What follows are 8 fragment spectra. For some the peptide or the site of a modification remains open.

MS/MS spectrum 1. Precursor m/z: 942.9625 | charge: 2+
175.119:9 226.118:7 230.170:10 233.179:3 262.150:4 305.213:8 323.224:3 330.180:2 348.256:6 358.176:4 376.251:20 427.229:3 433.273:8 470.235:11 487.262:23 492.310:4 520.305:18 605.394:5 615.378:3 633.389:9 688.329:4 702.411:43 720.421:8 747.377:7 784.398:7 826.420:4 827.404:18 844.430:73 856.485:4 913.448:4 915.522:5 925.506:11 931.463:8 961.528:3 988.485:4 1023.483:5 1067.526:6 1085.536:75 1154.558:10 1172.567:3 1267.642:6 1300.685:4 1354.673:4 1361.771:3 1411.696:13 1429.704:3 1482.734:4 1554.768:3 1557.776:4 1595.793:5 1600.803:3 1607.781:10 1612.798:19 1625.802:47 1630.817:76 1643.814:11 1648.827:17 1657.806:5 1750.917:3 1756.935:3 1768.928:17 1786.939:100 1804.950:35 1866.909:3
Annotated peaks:
m/z 175.12: y1 +R
m/z 262.15: y2 +S
m/z 487.26: y4 +PQ
m/z 747.38: y6 +PY
m/z 844.43: y7 +P
m/z 931.46: y8 +S
m/z 988.49: y9 +G
m/z 1085.54: y10 +P
m/z 376.25: b1 +[+304.2071]-A
m/z 433.27: b2 +G
m/z 520.31: b3 +S
m/z 633.39: b4 +I
m/z 470.24: y4-NH3
m/z 826.42: y7-H2O
m/z 827.40: y7-NH3
m/z 913.45: y8-H2O
m/z 1067.53: y10-H2O
m/z 1154.56: y11-H3PO4
m/z 1267.64: y12-H3PO4
m/z 1354.67: y13-H3PO4
m/z 1411.70: y14-H3PO4
m/z 615.38: b4-H2O
m/z 702.41: b5-H3PO4
m/z 856.49: b7-H3PO4
m/z 1023.48: b8-H2O
m/z 1300.69: b11-H3PO4
m/z 348.26: a1
m/z 492.31: a3
m/z 605.39: a4
m/z 226.12: int PQ
m/z 358.18: int PPY
m/z 305.21: intact tag
Top hit: [+304.2071]-AGSIS[+79.9663]PGSPPYPQSR (confidence 99%)
Taxon: Homo sapiens

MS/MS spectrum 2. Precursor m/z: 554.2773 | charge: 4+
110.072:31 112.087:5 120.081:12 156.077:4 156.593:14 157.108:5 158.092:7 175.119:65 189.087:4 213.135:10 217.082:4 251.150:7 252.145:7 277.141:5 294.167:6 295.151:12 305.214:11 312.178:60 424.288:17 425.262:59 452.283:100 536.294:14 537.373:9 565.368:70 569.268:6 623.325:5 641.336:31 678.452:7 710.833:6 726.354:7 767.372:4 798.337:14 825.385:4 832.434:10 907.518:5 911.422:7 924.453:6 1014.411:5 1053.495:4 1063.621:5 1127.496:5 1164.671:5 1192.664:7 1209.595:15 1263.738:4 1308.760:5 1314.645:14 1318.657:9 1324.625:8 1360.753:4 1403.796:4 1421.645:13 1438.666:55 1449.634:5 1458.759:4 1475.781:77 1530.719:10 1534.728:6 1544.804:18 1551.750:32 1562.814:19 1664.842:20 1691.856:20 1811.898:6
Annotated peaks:
m/z 175.12: y1 +R
m/z 312.18: y2 +H
m/z 156.59: y2(2+)
m/z 425.26: y3 +I
m/z 213.14: y3(2+)
m/z 641.34: y5 +SE
m/z 452.28: b1 +[+304.2071]-F
m/z 565.37: b2 +I
m/z 678.45: b3 +I
m/z 907.52: b5 +ND
m/z 1063.62: b6 +R
m/z 1192.66: b7 +E
m/z 157.11: y1-H2O
m/z 158.09: y1-NH3
m/z 294.17: y2-H2O
m/z 295.15: y2-NH3
m/z 536.29: y4-H2O
m/z 623.33: y5-H2O
m/z 825.39: y7-H3PO4
m/z 924.45: y8-H3PO4
m/z 1053.50: y9-H3PO4
m/z 1209.60: y10-H3PO4
m/z 1324.63: y11-H3PO4
m/z 1438.67: y12-H3PO4
m/z 1551.75: y13-H3PO4
m/z 1664.84: y14-H3PO4
m/z 1360.75: b9-H3PO4
m/z 1475.78: b10-H3PO4
m/z 1562.81: b11-H3PO4
m/z 1691.86: b12-H3PO4
m/z 424.29: a1
m/z 537.37: a2
m/z 1164.67: a7
m/z 189.09: int SE-CO
m/z 217.08: int SE
m/z 251.15: int IH
m/z 110.07: H immonium
m/z 112.09: R-NH3 immonium
m/z 120.08: F immonium
m/z 305.21: intact tag
Top hit: [+304.2071]-FIINDREVS[+79.9663]DSEIHR (confidence 98%)
Taxon: Homo sapiens

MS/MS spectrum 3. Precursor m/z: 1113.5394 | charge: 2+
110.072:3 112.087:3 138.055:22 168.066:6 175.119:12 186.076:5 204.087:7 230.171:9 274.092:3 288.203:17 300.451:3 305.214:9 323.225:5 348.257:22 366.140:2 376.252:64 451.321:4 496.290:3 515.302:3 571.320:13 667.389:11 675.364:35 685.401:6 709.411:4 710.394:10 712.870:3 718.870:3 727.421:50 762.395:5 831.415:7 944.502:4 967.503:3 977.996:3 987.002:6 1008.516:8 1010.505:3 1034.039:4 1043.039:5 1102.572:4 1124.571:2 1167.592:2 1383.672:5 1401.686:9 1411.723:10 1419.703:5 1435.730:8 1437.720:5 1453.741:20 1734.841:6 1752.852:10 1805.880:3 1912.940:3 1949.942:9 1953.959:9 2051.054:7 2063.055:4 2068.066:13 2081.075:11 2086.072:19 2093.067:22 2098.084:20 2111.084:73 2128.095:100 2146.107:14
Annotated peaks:
m/z 175.12: y1 +R
m/z 288.20: y2 +L
m/z 727.42: y6
m/z 376.25: b1 +[+304.2071]-A
m/z 675.36: b4 +PSD
m/z 762.40: b5 +S
m/z 496.29: y4-H2O
m/z 709.41: y6-H2O
m/z 710.39: y6-NH3
m/z 1008.52: y9-H2O
m/z 1453.74: y14-H3PO4
m/z 1752.85: y17-H3PO4
m/z 831.42: b6-H3PO4
m/z 944.50: b7-H3PO4
m/z 1102.57: b9-H3PO4
m/z 1401.69: b12-H3PO4
m/z 348.26: a1
m/z 112.09: R-NH3 immonium
m/z 305.21: intact tag
Top hit: [+304.2071]-APSDSS[+79.9663]LGTPSDGRPELR (confidence 40%); alternatively [+304.2071]-APSDSSLGT[+79.9663]PSDGRPELR (confidence 35%); alternatively [+304.2071]-APSDSSLGTPS[+79.9663]DGRPELR (confidence 25%)
Too few site-determining ions to place the modification firmly.
Taxon: Homo sapiens

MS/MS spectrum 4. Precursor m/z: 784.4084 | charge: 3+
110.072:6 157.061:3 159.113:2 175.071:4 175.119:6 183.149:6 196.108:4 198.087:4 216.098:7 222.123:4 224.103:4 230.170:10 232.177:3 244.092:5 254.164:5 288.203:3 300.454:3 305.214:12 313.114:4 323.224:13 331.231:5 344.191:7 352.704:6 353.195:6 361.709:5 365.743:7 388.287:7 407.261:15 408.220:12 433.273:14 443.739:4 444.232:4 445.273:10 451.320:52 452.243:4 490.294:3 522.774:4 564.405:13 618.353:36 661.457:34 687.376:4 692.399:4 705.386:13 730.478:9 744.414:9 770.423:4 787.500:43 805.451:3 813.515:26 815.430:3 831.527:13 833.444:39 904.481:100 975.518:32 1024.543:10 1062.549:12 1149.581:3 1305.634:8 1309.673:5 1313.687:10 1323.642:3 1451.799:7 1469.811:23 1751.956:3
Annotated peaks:
m/z 451.32: y1 +K[+304.2071]
m/z 564.41: y2 +I
m/z 661.46: y3 +P
m/z 331.23: y3(2+)
m/z 433.27: b1 +[+304.2071]-Q
m/z 490.29: b2 +G
m/z 618.35: b3 +Q
m/z 705.39: b4 +S
m/z 833.44: b5 +Q
m/z 904.48: b6 +A
m/z 975.52: b7 +A
m/z 1062.55: b8 +S
m/z 1149.58: b9 +S
m/z 1323.64: b11 +SS
m/z 730.48: y4-H3PO4
m/z 365.74: y4-H3PO4(2+)
m/z 831.53: y5-H3PO4
m/z 687.38: b4-H2O
m/z 815.43: b5-H2O
m/z 1305.63: b11-H2O
m/z 805.45: a5
m/z 157.06: int SS-H2O
m/z 175.07: int SS
m/z 198.09: int QS-H2O
m/z 216.10: int QS
m/z 305.21: intact tag
Top hit: [+304.2071]-QGQSQAASSSSVTS[+79.9663]PIK[+304.2071] (confidence 98%)
Taxon: Homo sapiens

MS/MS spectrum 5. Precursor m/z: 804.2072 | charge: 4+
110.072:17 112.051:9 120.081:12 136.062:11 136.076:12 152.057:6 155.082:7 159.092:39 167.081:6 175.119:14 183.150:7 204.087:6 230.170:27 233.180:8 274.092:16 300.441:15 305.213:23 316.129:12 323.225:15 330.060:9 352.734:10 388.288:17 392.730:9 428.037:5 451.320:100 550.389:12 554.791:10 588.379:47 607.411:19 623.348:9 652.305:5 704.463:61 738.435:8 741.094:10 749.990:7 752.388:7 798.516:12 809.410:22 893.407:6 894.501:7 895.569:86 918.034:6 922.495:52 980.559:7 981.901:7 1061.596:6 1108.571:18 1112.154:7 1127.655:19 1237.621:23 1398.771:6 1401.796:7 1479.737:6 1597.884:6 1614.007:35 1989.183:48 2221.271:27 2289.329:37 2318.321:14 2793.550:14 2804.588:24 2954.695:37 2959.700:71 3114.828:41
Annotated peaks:
m/z 451.32: y1 +K[+304.2071]
m/z 588.38: y2 +H
m/z 798.52: y4 +PL
m/z 895.57: y5 +P
m/z 749.99: b5(2+)
m/z 1614.01: b6 +D
m/z 1989.18: b9 +LFD
m/z 1127.66: y7-H3PO4
m/z 2221.27: b11-H3PO4
m/z 2318.32: b12-H3PO4
m/z 110.07: H immonium
m/z 120.08: F immonium
m/z 136.08: Y immonium
m/z 305.21: intact tag
Top hit: [+304.2071]-SEK[+304.2071]LK[+304.2071]DLFDYS[+79.9663]PPLHK[+304.2071] (confidence 90%)
Taxon: Homo sapiens

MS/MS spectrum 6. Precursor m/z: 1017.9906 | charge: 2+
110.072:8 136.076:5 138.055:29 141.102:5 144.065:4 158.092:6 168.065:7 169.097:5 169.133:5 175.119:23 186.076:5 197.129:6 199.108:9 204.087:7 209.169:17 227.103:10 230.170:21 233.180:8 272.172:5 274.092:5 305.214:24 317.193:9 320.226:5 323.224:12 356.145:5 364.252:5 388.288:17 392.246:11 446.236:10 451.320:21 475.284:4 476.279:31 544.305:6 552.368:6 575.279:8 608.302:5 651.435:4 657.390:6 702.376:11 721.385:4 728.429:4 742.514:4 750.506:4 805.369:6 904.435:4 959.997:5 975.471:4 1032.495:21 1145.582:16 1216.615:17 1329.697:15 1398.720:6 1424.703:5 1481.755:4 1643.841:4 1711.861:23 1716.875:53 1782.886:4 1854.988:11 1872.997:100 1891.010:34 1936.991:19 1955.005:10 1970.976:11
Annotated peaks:
m/z 175.12: y1 +R
m/z 317.19: y3 +AA
m/z 446.24: y4 +E
m/z 575.28: y5 +E
m/z 805.37: y7 +TE
m/z 904.44: y8 +V
m/z 975.47: y9 +A
m/z 1032.50: y10 +G
m/z 1145.58: y11 +L
m/z 1216.62: y12 +A
m/z 1329.70: y13 +L
m/z 392.25: b1 +[+304.2071]-S
m/z 158.09: y1-NH3
m/z 1398.72: y14-H3PO4
m/z 475.28: b2-CH4SO
m/z 608.30: b3-H3PO4
m/z 721.39: b4-H3PO4
m/z 364.25: a1
m/z 305.21: intact tag
Top hit: [+304.2071]-SM[+15.9949]S[+79.9663]LALGAVTEEEAAR (confidence 98%)
Taxon: Homo sapiens

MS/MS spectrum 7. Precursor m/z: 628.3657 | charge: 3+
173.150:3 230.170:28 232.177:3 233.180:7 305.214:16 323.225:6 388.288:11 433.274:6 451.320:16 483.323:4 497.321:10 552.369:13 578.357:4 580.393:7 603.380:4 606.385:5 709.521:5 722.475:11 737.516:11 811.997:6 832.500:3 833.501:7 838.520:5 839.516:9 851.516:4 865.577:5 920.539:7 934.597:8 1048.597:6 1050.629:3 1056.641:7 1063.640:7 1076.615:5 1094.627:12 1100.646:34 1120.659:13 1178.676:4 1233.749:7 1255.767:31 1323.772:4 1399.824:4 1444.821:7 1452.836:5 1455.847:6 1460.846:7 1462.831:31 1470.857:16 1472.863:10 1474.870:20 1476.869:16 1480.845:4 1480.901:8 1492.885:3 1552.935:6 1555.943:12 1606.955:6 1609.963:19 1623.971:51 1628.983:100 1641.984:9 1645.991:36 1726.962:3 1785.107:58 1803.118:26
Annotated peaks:
m/z 451.32: y1 +K[+304.2071]
m/z 552.37: y2 +T
m/z 722.48: y4 +GL
m/z 851.52: y5 +E
m/z 737.52: b1 +[+304.2071]-K[+304.2071]
m/z 865.58: b2 +Q
m/z 833.50: y5-H2O
m/z 920.54: y6-H3PO4
m/z 1048.60: y7-H3PO4
m/z 934.60: b3-H3PO4
m/z 1063.64: b4-H3PO4
m/z 1120.66: b5-H3PO4
m/z 1233.75: b6-H3PO4
m/z 709.52: a1
m/z 305.21: intact tag
Top hit: [+304.2071]-K[+304.2071]QS[+79.9663]EGLTK[+304.2071] (confidence 90%)
Taxon: Homo sapiens

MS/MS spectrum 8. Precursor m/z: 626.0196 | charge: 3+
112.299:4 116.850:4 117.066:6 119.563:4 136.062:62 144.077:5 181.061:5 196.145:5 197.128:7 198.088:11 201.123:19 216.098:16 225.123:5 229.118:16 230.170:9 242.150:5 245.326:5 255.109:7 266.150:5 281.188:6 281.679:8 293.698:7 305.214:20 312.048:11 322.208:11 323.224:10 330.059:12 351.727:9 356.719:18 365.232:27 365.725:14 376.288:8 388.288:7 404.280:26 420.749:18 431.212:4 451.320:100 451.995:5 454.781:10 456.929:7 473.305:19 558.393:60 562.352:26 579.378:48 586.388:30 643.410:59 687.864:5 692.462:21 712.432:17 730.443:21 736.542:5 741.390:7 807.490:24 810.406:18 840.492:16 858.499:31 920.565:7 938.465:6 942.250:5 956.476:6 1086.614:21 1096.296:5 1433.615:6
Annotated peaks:
m/z 451.32: y1 +K[+304.2071]
m/z 579.38: y2 +Q
m/z 692.46: y3 +L
m/z 807.49: y4 +D
m/z 920.57: y5 +I
m/z 404.28: b1 +[+304.2071]-V
m/z 741.39: b4 +S[+79.9663]LG
m/z 956.48: b6 +SQ
m/z 562.35: y2-NH3
m/z 281.68: y2-NH3(2+)
m/z 473.31: b2-H3PO4
m/z 586.39: b3-H3PO4
m/z 643.41: b4-H3PO4
m/z 730.44: b5-H3PO4
m/z 810.41: b5-H2O
m/z 858.50: b6-H3PO4
m/z 938.47: b6-H2O
m/z 1086.61: b8-H3PO4
m/z 376.29: a1
m/z 198.09: int SQ-H2O
m/z 201.12: int ID-CO
m/z 216.10: int SQ
m/z 229.12: int ID
m/z 242.15: int QI
m/z 305.21: intact tag
Top hit: [+304.2071]-VS[+79.9663]LGSQIDLQK[+304.2071] (confidence 99%)
Taxon: Homo sapiens

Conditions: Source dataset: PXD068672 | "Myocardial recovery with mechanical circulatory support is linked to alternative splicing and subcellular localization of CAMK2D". Derived from Homo sapiens. SP3 digestion with Lys-C/trypsin, serial TiO2 then Fe-NTA phosphopeptide enrichment, TMTpro labelling, high-pH reversed-phase fractionation into 12 fractions, nanoLC C18 on Q Exactive HF-X, MS2 by HCD. Cleavage enzyme: trypsin. Mass spectrometer used: Q Exactive HF-X. Charge deconvolution was applied to those fragments whose charge was readable.